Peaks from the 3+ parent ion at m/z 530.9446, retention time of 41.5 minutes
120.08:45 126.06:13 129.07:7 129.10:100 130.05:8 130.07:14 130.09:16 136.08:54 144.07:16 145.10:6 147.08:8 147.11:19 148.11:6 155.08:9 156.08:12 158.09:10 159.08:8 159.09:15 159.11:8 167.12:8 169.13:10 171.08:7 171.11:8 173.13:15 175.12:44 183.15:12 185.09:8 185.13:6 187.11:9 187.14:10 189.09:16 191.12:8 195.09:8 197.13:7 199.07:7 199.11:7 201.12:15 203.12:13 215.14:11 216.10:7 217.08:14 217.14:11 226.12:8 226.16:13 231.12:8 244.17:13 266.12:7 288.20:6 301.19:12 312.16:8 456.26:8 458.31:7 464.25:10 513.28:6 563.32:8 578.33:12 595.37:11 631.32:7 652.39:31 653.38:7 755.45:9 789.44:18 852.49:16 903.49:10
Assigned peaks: 175.12 is y1 +R; 288.20 is y2 +L; 458.31 is y4 +AV; 595.37 is y5 +H; 652.39 is y6 +G; 789.44 is y7 +H; 903.49 is y8 +N; 631.32 is y11 2+ +MVQ; 217.08 is b2 +DT; 158.09 is y1-NH3; 578.33 is y5-NH3; 199.07 is b2-H2O; 312.16 is b3-H2O; 189.09 is a2; 266.12 is int GHA
First choice: DTIMVQNHGHAVLR (0.99)
PTMs: none
Chemical formula: C67H111N23O20S
Calculated mass: 1589.8096 Da
Explained intensity: 24%
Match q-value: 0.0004
Observed mass: 1589.812 Da

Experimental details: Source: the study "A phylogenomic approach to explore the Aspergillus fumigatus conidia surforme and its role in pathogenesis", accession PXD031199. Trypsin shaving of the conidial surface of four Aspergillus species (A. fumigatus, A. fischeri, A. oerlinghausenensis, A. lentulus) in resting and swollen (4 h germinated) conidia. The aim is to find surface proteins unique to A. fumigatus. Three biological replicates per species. Experimental condition: material: conidial surface peptides (trypsin shaving); medium: potato dextrose agar. Proteolysis: trypsin. Mass spectrometer: Q Exactive HF.